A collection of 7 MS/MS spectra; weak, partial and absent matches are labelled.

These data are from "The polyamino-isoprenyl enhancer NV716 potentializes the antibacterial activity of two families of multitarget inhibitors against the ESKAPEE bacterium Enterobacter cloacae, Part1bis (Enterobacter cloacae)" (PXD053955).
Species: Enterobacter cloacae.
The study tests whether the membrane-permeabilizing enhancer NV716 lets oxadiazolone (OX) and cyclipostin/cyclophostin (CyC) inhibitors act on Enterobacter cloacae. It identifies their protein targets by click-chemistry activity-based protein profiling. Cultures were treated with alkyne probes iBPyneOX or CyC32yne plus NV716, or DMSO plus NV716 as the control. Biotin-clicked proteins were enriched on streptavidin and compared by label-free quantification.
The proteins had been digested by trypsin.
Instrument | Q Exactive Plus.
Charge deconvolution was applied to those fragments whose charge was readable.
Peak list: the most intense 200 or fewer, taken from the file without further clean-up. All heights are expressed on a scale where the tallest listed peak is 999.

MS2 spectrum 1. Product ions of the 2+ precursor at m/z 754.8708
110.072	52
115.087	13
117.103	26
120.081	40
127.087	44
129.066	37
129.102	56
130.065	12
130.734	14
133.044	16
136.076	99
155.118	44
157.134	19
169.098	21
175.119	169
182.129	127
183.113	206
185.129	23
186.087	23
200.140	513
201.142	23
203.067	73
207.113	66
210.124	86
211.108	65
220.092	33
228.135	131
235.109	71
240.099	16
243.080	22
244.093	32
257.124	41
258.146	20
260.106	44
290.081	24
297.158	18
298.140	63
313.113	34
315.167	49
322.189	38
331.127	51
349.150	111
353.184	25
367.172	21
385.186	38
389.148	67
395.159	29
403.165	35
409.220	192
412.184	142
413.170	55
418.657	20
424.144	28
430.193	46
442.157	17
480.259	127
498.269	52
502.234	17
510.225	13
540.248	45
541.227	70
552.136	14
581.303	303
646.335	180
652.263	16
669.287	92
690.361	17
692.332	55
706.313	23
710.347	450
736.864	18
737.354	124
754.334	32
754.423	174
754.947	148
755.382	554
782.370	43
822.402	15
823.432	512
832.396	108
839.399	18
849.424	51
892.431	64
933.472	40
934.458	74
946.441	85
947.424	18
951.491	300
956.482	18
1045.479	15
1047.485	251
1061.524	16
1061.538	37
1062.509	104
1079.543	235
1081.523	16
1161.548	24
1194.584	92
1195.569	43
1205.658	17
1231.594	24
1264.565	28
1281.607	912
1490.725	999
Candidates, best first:
  QVSDQQLETASFR | almost certain, 99%
Peak identities: {"175.119": "y(1)", "322.189": "y(2)", "409.220": "y(3)", "480.259": "y(4)", "581.303": "y(5)", "710.347": "y(6)", "823.432": "y(7)", "951.491": "y(8)", "1079.543": "y(9)", "1194.584": "y(10)", "1281.607": "y(11)", "228.135": "b(2)", "315.167": "b(3)", "430.193": "b(4)", "692.332": "y(6)-18", "933.472": "y(8)-18", "934.458": "y(8)-17", "1061.538": "y(9)-18", "210.124": "b(2)-18", "211.108": "b(2)-17", "297.158": "b(3)-18", "298.140": "b(3)-17", "412.184": "b(4)-18", "413.170": "b(4)-17", "540.248": "b(5)-18", "541.227": "b(5)-17", "669.287": "b(6)-17", "782.370": "b(7)-17", "200.140": "a(2)", "203.067": "internal SD", "207.113": "internal SF-28", "235.109": "internal SF", "244.093": "internal DQ", "257.124": "internal QQ", "313.113": "internal SDQ-18", "331.127": "internal SDQ", "120.081": "imm F", "201.142": "a(2) 13C"}

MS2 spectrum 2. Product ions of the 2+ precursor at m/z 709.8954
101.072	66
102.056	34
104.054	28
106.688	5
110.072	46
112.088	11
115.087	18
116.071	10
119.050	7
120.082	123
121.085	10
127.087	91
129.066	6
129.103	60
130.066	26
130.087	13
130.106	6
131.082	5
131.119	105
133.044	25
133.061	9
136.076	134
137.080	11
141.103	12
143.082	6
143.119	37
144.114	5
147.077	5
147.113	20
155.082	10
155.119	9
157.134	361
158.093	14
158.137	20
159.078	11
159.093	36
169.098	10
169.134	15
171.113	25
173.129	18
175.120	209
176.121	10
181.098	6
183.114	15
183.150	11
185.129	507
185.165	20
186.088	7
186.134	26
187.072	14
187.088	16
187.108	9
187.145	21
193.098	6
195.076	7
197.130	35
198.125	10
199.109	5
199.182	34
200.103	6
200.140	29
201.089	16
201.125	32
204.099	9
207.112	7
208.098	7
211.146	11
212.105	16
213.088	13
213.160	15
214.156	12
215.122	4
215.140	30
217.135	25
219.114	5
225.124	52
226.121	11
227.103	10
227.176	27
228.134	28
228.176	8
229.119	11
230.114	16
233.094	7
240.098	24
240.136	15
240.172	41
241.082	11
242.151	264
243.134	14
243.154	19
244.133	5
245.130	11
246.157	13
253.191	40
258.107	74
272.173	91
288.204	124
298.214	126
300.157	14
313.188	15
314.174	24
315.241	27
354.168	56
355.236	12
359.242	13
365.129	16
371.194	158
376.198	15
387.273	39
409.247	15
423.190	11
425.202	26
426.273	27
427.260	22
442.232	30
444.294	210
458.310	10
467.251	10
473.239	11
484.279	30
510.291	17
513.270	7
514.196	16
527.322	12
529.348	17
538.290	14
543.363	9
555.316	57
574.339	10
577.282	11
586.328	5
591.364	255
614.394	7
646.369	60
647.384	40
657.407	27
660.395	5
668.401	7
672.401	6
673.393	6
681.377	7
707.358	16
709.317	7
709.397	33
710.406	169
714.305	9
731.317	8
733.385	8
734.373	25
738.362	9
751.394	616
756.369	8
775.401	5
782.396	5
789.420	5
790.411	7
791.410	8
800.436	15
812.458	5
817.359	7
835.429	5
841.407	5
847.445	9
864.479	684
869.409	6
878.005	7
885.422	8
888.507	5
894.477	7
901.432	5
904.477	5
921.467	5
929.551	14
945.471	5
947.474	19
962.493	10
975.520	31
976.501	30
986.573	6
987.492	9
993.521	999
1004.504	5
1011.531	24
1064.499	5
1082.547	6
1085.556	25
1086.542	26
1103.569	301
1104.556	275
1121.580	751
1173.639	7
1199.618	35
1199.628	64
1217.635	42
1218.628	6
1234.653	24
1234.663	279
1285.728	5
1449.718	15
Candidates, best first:
  ALLQELC(+57.02)FGVLR | almost certain, 99%
Peak identities: {"175.120": "y(1)", "288.204": "y(2)", "387.273": "y(3)", "444.294": "y(4)", "591.364": "y(5)", "751.394": "y(6)", "376.198": "y(6)^2", "864.479": "y(7)", "993.521": "y(8)", "1121.580": "y(9)", "1234.663": "y(10)", "185.129": "b(2)", "298.214": "b(3)", "426.273": "b(4)", "555.316": "b(5)", "668.401": "b(6)", "158.093": "y(1)-17", "574.339": "y(5)-17", "734.373": "y(6)-17", "847.445": "y(7)-17", "975.520": "y(8)-18", "976.501": "y(8)-17", "1103.569": "y(9)-18", "1104.556": "y(9)-17", "1217.635": "y(10)-17", "409.247": "b(4)-17", "538.290": "b(5)-17", "157.134": "a(2)", "527.322": "a(5)", "185.165": "internal VL-28", "199.182": "internal LL-28", "213.160": "internal VL", "214.156": "internal LQ-28", "215.140": "internal EL-28", "225.124": "internal EL-18", "227.176": "internal LL", "230.114": "internal QE-28", "240.098": "internal QE-18", "242.151": "internal LQ", "243.134": "internal EL", "258.107": "internal QE", "355.236": "internal LLQ", "365.129": "internal C(+57.02)FG", "371.194": "internal LQE", "484.279": "internal LLQE", "101.072": "imm Q", "102.056": "imm E", "112.088": "imm R-17", "120.082": "imm F", "133.044": "imm C(cam)", "121.085": "imm F 13C", "158.137": "a(2) 13C", "176.121": "y(1) 13C", "186.134": "b(2) 13C", "228.176": "internal LL 13C", "243.154": "internal LQ 13C"}

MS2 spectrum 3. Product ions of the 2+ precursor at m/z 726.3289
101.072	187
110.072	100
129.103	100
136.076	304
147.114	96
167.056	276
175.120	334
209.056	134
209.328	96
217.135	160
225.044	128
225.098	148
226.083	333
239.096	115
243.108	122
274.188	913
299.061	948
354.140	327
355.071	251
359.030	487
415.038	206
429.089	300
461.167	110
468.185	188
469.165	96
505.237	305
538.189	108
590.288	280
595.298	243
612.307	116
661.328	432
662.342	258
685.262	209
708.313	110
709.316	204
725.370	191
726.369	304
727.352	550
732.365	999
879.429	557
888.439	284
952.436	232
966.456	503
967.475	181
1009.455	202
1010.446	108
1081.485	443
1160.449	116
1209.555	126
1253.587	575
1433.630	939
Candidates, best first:
  QNQDSFAASNDVR | almost certain, 99%
Peak identities: {"175.120": "y(1)", "274.188": "y(2)", "590.288": "y(5)", "661.328": "y(6)", "732.365": "y(7)", "879.429": "y(8)", "966.456": "y(9)", "1081.485": "y(10)", "1209.555": "y(11)", "243.108": "b(2)", "225.098": "b(2)-18", "226.083": "b(2)-17", "354.140": "b(3)-17", "468.185": "b(4)-18", "469.165": "b(4)-17", "1160.449": "b(11)-18", "101.072": "a(1)"}

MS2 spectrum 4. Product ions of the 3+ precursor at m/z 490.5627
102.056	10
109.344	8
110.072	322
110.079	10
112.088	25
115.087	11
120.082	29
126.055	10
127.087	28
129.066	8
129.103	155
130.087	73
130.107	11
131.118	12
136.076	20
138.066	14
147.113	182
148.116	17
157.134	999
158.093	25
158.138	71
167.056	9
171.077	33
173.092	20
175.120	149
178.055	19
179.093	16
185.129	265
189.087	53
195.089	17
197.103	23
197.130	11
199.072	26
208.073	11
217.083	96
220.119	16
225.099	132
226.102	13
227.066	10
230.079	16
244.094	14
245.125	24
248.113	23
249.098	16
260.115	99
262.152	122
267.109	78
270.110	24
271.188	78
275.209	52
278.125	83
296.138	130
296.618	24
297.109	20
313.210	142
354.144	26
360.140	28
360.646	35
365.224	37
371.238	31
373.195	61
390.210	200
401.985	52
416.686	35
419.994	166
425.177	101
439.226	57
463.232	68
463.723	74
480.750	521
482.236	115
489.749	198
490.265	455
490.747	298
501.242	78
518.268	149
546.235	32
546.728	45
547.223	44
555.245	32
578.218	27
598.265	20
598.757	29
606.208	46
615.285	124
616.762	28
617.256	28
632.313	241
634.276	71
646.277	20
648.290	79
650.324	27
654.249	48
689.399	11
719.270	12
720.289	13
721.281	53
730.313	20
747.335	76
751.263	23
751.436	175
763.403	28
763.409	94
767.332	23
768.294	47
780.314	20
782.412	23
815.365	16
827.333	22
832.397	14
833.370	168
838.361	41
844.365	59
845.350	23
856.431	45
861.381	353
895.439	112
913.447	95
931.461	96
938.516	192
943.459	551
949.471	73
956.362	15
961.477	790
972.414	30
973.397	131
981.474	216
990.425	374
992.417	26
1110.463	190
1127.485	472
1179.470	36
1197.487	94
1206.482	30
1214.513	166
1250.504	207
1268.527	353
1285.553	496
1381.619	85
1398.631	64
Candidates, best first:
  ALASHENDNQQSR | about even, 55%
  AIASHENDNQQSR | about even, 45%
Leucine and isoleucine cannot be told apart here.
Peak identities (top candidate): {"175.120": "y(1)", "262.152": "y(2)", "390.210": "y(3)", "518.268": "y(4)", "632.313": "y(5)", "747.335": "y(6)", "861.381": "y(7)", "990.425": "y(8)", "1127.485": "y(9)", "1214.513": "y(10)", "1285.553": "y(11)", "1398.631": "y(12)", "185.129": "b(2)", "838.361": "b(8)", "648.290": "b(12)^2", "158.093": "y(1)-17", "245.125": "y(2)-17", "501.242": "y(4)-17", "615.285": "y(5)-17", "730.313": "y(6)-17", "972.414": "y(8)-18", "973.397": "y(8)-17", "1110.463": "y(9)-17", "555.245": "y(9)-18^2", "1197.487": "y(10)-17", "598.757": "y(10)-18^2", "1268.527": "y(11)-17", "634.276": "y(11)-18^2", "1381.619": "y(12)-17", "157.134": "a(2)", "197.103": "internal SH-28", "225.099": "internal SH", "230.079": "internal ND", "244.094": "internal EN", "249.098": "internal HE-18", "267.109": "internal HE", "278.125": "internal ASH-18", "296.138": "internal ASH", "354.144": "internal SHE", "425.177": "internal ASHE", "102.056": "imm E", "110.072": "imm H", "112.088": "imm R-17", "158.138": "a(2) 13C", "226.102": "internal SH 13C"}

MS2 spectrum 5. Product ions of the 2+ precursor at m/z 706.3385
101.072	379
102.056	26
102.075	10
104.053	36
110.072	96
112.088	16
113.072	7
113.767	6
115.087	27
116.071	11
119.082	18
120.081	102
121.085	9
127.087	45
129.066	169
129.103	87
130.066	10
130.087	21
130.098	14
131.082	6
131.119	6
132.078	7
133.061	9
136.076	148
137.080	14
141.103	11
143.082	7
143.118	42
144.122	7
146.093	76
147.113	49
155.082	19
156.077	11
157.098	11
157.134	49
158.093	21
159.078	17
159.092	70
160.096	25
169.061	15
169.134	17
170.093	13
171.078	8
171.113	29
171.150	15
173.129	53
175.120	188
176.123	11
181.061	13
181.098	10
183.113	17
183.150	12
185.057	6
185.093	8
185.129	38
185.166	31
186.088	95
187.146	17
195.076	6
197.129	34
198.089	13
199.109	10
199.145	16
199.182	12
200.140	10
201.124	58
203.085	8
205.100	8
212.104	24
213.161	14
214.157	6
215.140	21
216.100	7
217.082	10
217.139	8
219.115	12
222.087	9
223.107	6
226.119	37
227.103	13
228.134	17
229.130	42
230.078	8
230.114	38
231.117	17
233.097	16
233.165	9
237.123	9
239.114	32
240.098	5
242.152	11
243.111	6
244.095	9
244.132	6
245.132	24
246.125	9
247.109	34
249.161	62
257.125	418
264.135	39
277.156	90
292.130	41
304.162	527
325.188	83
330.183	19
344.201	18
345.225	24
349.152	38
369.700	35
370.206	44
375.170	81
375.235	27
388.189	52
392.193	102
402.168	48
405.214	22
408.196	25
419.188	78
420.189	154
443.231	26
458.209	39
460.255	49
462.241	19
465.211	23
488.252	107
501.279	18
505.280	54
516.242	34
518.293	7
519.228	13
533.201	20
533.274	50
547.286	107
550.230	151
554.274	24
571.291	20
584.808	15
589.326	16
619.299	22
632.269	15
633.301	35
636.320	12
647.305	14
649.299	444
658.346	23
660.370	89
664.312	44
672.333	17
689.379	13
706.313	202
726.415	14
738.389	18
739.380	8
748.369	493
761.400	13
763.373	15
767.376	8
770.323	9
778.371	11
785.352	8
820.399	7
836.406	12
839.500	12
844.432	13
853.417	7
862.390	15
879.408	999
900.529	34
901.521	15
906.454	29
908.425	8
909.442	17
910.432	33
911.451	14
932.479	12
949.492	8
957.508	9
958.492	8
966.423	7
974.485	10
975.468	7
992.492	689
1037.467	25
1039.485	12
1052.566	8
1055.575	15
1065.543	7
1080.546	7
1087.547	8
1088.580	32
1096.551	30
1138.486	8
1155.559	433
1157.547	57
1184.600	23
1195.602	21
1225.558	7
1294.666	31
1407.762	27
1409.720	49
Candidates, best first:
  AGQYLMVVMDER | almost certain, 99%
Peak identities: {"175.120": "y(1)", "304.162": "y(2)", "419.188": "y(3)", "550.230": "y(4)", "649.299": "y(5)", "748.369": "y(6)", "879.408": "y(7)", "992.492": "y(8)", "1155.559": "y(9)", "129.066": "b(2)", "257.125": "b(3)", "420.189": "b(4)", "533.274": "b(5)", "664.312": "b(6)", "158.093": "y(1)-17", "533.201": "y(4)-17", "632.269": "y(5)-17", "862.390": "y(7)-17", "974.485": "y(8)-18", "633.301": "y(10)-18^2", "239.114": "b(3)-18", "240.098": "b(3)-17", "516.242": "b(5)-17", "101.072": "a(2)", "229.130": "a(3)", "392.193": "a(4)", "505.280": "a(5)", "636.320": "a(6)", "171.150": "internal VV-28", "186.088": "internal GQ", "199.145": "internal VV", "217.139": "internal LM-28", "231.117": "internal MV", "245.132": "internal LM", "249.161": "internal YL-28", "264.135": "internal QY-28", "277.156": "internal YL", "292.130": "internal QY", "330.183": "internal MVV", "344.201": "internal LMV", "349.152": "internal GQY", "405.214": "internal QYL", "408.196": "internal YLM", "102.056": "imm E", "104.053": "imm M", "112.088": "imm R-17", "136.076": "imm Y", "102.075": "a(2) 13C", "137.080": "imm Y 13C", "176.123": "y(1) 13C"}

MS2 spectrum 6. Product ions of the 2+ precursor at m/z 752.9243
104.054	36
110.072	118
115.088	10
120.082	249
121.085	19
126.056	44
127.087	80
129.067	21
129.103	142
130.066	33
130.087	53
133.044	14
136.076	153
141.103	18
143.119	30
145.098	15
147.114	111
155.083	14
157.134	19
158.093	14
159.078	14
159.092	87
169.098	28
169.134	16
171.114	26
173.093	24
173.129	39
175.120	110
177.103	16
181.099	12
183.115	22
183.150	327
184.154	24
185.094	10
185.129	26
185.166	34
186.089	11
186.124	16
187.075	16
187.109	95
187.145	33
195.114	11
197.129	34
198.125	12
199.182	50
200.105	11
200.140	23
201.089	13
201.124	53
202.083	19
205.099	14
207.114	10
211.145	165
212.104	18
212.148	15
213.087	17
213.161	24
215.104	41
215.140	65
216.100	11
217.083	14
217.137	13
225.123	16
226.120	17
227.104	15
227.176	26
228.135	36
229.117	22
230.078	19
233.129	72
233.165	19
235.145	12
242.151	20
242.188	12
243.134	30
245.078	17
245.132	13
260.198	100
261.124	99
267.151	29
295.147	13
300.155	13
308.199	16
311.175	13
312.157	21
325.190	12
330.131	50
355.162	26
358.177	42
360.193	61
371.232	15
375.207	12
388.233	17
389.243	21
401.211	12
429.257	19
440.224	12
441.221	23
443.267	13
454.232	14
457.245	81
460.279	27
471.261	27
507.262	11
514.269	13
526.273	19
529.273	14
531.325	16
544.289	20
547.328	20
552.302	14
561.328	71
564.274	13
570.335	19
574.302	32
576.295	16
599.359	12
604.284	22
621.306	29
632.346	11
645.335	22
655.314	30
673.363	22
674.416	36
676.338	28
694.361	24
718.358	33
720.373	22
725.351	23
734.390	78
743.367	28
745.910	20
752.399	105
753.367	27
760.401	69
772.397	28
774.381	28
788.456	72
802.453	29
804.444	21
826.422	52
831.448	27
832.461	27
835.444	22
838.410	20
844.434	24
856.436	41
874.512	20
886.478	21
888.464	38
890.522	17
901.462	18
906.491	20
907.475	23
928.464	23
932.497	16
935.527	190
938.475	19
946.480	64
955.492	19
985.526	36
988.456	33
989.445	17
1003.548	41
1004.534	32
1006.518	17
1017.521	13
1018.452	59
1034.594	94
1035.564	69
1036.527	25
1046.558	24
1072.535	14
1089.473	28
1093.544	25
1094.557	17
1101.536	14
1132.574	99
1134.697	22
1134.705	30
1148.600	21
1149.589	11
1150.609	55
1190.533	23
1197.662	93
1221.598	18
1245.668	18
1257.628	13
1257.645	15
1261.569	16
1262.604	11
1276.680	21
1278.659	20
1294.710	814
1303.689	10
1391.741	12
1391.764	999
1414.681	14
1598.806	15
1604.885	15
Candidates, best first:
  LPPYVFNITAELK | about even, 50%
  IPPYVFNITAELK | about even, 50%
Leucine and isoleucine cannot be told apart here.
Peak identities (top candidate): {"147.114": "y(1)", "260.198": "y(2)", "389.243": "y(3)", "460.279": "y(4)", "561.328": "y(5)", "674.416": "y(6)", "788.456": "y(7)", "935.527": "y(8)", "1034.594": "y(9)", "1197.662": "y(10)", "1294.710": "y(11)", "1391.764": "y(12)", "211.145": "b(2)", "308.199": "b(3)", "471.261": "b(4)", "570.335": "b(5)", "831.448": "b(7)", "1245.668": "b(11)", "129.103": "y(1)-18", "130.087": "y(1)-17", "242.188": "y(2)-18", "371.232": "y(3)-18", "183.150": "a(2)", "443.267": "a(4)", "145.098": "internal TA-28", "155.083": "internal TA-18", "173.093": "internal TA", "187.145": "internal IT-28", "195.114": "internal PP", "197.129": "internal IT-18", "200.140": "internal NI-28", "201.089": "internal AE", "215.140": "internal IT", "225.123": "internal EL-18", "228.135": "internal NI", "233.129": "internal PY-28", "243.134": "internal EL", "261.124": "internal PY", "358.177": "internal PPY", "360.193": "internal PYV", "375.207": "internal FNI", "457.245": "internal PPYV", "507.262": "internal PYVF", "621.306": "internal PYVFN", "718.358": "internal PPYVFN", "734.390": "internal PYVFNI", "120.082": "imm F", "136.076": "imm Y", "121.085": "imm F 13C", "184.154": "a(2) 13C", "212.148": "b(2) 13C"}

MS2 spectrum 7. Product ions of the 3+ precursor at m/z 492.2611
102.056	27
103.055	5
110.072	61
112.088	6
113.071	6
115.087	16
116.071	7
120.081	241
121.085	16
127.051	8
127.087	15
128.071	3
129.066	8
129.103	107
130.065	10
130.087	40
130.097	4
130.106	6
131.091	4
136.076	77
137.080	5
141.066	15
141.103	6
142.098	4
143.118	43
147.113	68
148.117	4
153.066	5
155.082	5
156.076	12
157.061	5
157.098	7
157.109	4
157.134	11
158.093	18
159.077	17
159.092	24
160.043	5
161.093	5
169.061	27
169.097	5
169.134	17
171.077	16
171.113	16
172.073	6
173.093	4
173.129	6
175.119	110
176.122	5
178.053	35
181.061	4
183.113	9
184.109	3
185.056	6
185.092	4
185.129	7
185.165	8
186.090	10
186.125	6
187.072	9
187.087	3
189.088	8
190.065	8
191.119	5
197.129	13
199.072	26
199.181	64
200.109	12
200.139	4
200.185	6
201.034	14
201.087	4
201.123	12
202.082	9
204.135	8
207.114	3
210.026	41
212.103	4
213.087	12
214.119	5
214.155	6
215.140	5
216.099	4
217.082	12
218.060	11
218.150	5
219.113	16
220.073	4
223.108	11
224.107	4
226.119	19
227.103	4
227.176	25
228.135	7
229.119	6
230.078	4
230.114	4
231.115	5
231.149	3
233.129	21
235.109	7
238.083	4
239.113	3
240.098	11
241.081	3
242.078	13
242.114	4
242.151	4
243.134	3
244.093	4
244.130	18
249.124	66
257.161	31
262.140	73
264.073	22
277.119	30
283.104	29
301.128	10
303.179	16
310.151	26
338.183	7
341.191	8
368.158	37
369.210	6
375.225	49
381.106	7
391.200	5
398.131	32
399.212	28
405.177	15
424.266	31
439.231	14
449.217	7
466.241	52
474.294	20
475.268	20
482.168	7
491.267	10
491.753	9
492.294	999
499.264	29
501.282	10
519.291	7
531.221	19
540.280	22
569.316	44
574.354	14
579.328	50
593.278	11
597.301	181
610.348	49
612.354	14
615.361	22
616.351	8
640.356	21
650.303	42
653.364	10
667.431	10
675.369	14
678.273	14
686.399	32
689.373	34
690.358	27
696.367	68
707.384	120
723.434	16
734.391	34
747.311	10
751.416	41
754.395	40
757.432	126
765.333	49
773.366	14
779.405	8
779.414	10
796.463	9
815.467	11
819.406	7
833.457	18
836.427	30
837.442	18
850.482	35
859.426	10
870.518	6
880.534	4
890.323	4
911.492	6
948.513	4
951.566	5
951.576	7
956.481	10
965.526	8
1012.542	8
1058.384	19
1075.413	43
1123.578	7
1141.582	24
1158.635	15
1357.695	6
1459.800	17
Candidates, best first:
  KDKFPYVGTTYR | almost certain, 99%
Peak identities: {"175.119": "y(1)", "338.183": "y(2)", "439.231": "y(3)", "540.280": "y(4)", "597.301": "y(5)", "696.367": "y(6)", "859.426": "y(7)", "956.481": "y(8)", "244.130": "b(2)", "519.291": "b(4)", "616.351": "b(5)", "779.414": "b(6)", "157.109": "y(1)-18", "158.093": "y(1)-17", "226.119": "b(2)-18", "227.103": "b(2)-17", "501.282": "b(4)-18", "751.416": "a(6)", "391.200": "internal DKF", "112.088": "imm R-17", "120.081": "imm F", "136.076": "imm Y", "121.085": "imm F 13C", "137.080": "imm Y 13C", "176.122": "y(1) 13C"}